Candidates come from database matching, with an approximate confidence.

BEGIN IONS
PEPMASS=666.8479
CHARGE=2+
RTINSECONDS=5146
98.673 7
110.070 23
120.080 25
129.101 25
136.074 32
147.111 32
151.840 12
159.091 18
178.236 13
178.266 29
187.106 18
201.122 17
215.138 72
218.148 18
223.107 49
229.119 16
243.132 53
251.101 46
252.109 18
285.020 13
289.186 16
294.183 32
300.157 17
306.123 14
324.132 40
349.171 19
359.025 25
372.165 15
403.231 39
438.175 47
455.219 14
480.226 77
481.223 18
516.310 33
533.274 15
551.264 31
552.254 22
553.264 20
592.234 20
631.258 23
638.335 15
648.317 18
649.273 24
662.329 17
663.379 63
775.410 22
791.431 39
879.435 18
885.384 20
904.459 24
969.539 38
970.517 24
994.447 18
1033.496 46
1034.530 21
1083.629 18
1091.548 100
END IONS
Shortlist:
* VSIEEIEAIDSK [strong, 90%]
Modified residues: none | Mass error: -0.6 ppm | Precursor neutral mass: 1331.681 Da
Peak assignments: y9 1033.496 | y1 147.111 | y1-H2O 129.101 | y8 904.459 | y7 775.410 | y3 349.171 | b2 187.106 | y6 662.329

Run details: Sample details: organism: Saccharomyces cerevisiae. Proteins were cut into peptides with trypsin. The spectra were recorded with HCD fragmentation.